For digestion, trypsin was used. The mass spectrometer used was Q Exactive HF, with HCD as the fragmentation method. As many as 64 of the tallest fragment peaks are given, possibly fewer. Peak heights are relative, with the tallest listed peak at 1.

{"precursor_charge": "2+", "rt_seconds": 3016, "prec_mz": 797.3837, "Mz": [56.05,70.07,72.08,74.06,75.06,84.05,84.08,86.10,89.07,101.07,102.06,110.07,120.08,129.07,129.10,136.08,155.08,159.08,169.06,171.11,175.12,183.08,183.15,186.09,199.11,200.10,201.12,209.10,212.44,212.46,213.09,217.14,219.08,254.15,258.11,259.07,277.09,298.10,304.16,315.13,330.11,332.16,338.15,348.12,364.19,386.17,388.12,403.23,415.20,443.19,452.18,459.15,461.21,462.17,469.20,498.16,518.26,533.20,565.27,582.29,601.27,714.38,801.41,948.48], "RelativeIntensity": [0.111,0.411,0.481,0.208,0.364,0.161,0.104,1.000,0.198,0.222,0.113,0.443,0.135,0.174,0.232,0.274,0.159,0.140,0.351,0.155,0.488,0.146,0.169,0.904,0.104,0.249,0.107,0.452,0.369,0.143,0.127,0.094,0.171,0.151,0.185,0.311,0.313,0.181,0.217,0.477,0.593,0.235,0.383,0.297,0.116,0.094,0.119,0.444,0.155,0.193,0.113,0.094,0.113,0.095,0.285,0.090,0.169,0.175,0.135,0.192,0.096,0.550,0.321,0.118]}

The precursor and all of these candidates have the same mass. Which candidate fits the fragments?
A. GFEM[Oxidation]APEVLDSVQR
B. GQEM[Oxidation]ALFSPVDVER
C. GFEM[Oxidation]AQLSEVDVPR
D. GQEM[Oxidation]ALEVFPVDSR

B, peptide GQEM[Oxidation]ALFSPVDVER. The number of matched b and y ions is 1 for A, 11 for B, 3 for C and 6 for D.

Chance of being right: 0.99
Peak annotations:
- 70.07: imm. P
- 72.08: imm. V
- 84.05: imm. E-H2O
- 86.10: imm. L/I
- 101.07: imm. Q
- 102.06: imm. E
- 120.08: imm. F
- 169.06: b2-NH3+
- 175.12: y1+
- 186.09: b2+
- 219.08: internal-M[Oxidation]A
- 258.11: internal-QE
- 259.07: internal-EM[Oxidation]-H2O
- 277.09: internal-EM[Oxidation]
- 298.10: b3-NH3+
- 304.16: y2+
- 315.13: b3+
- 330.11: internal-EM[Oxidation]A-H2O
- 332.16: internal-M[Oxidation]AL
- 348.12: internal-EM[Oxidation]A
- 403.23: y3+
- 461.21: internal-EM[Oxidation]AL
- 462.17: b4+
- 469.20: b5-CH4SO+
- 518.26: y4+
- 533.20: b5+
- 582.29: b6-CH4SO+
- 714.38: y6+
- 801.41: y7+
- 948.48: y8+